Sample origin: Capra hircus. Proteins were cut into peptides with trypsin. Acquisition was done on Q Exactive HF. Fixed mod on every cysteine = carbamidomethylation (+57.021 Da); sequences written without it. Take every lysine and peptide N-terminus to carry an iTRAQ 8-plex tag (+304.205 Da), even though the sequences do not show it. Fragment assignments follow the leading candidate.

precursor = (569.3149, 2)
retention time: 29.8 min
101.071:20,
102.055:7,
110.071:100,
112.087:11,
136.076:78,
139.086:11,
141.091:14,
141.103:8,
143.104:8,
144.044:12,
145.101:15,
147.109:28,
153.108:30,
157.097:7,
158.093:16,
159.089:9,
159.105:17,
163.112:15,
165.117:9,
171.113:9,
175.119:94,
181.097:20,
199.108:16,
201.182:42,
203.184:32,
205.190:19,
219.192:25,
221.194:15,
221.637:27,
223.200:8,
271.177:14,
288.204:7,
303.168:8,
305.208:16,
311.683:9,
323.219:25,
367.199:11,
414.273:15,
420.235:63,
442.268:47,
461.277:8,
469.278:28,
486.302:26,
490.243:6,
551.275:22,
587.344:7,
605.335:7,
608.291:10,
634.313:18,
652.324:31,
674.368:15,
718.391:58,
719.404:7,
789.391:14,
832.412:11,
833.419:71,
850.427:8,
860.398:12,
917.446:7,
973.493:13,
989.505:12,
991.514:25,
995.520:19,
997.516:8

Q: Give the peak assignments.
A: y1+ +R (175.12) | y2+ +I (288.20) | y4+ +PT (486.30) | y5+ +T (587.34) | y6+ +M (718.39) | b1+ +D (420.24) | b2+ +M (551.28) | b3+ +T (652.32) | b5+ +PT (850.43) | y1-NH3+ (158.09) | y2-NH3+ (271.18) | y4-NH3+ (469.28) | b3-H2O+ (634.31) | b5-H2O+ (832.41) | R-NH3 immonium (112.09)

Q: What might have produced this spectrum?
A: DMTPTIR (95%)

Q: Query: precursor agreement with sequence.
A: -1.2 ppm, based on a calculated m/z of 569.3156.

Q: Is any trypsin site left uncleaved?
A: No, none.

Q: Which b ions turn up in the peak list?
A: b1, b2, b3 and b5.